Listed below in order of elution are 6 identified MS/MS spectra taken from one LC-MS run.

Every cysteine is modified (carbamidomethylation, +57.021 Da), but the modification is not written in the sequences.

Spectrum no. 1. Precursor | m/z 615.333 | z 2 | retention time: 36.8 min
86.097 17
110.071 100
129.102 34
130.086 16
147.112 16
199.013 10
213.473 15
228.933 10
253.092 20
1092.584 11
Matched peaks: Imm-L/I (86.097), Imm-H (110.071), y1-H2O (129.102), y1-NH3 (130.086), y1 (147.112), b2 (253.092), y9 (1092.584)
First choice: HDLYRDVLAK
Conf.: strong, 90%
Modified residues: none | Chemical formula: C55H88N16O16 | Precursor neutral mass: 1228.651 Da | Order taken from the database: L3-A9

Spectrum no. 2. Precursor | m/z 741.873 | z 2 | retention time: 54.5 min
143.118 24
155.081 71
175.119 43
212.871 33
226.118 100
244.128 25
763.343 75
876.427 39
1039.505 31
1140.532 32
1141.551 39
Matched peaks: b2-H2O (155.081), y1 (175.119), b3-H2O (226.118), b3 (244.128), y7 (763.343), y8 (876.427), y9 (1039.505), y10 (1140.532)
First choice: ATAVTYLGCVNGTR
Conf.: strong, 90%
Modified residues: only the fixed ones | Chemical formula: C62H103N19O21S | Precursor neutral mass: 1481.731 Da | Order taken from the database: A1-A3, G8-T13

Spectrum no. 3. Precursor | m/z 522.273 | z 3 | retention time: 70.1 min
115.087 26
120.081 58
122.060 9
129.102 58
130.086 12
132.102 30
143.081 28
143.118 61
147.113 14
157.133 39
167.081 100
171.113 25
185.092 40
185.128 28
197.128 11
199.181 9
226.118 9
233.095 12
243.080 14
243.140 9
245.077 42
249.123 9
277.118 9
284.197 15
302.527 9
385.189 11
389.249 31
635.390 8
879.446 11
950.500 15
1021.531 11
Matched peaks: Imm-F (120.081), y1-H2O (129.102), y1-NH3 (130.086), y1 (147.113), a2 (233.095), b2-H2O (243.080), internal-GLL (284.197), y3 (389.249), y5 (635.390), y7 (879.446), y8 (950.500), y9 (1021.531)
First choice: EMGLLAADEFVNKK
Conf.: strong, 90%
Modified residues: none | Chemical formula: C69H113N17O22S | Precursor neutral mass: 1563.797 Da | Order taken from the database: E1-L5, D8-E9, F10-V11, N12-K13

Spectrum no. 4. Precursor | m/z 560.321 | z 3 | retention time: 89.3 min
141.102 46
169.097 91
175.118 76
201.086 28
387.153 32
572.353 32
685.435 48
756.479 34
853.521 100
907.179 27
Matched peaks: internal-AP-CO (141.102), internal-AP (169.097), y1 (175.118), internal-AE (201.086), internal-DAEA (387.153), y5 (572.353), y6 (685.435), y7 (756.479), y8 (853.521)
First choice: IDAEAIAAAPALQVVAR
Conf.: strong, 90%
Modified residues: none | Chemical formula: C74H127N21O23 | Precursor neutral mass: 1677.941 Da | Order taken from the database: I1-A9, Q13-A16

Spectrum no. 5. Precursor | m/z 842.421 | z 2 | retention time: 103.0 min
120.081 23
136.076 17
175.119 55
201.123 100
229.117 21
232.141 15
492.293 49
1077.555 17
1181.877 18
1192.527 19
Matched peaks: Imm-F (120.081), y1 (175.119), a2 (201.123), b2 (229.117), y2 (232.141), y4 (492.293), b10 (1192.527)
First choice: DLTTFDLDRDLFGR
Conf.: strong, 90%
Modified residues: none | Chemical formula: C74H114N20O25 | Precursor neutral mass: 1682.827 Da | Order taken from the database: D1-L2, T3-D10, L11-F12

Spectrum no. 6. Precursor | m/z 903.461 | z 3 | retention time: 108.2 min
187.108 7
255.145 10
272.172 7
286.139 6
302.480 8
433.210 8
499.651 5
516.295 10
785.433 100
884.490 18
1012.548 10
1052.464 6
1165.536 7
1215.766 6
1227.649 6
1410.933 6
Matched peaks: y2-NH3 (255.145), y2 (272.172), internal-GLD (286.139), internal-FGLD (433.210), y4 (516.295), y7 (785.433), y8 (884.490), y9 (1012.548), b9 (1052.464), b10 (1165.536)
First choice: DKHGDEIQELFGLDVQVPATPFPR
Conf.: strong, 90%
Modified residues: none | Chemical formula: C122H186N32O38 | Precursor neutral mass: 2707.361 Da | Order taken from the database: D1-E9, F11-V15, P18-T20, P21-F22, P23-R24

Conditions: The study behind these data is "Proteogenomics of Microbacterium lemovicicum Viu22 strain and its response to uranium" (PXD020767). The sample analysed here came from Microbacterium sp. LEw-1055. Sample conditions: strain: Viu22. Protein cleavage by trypsin. MS instrument: Q Exactive HF.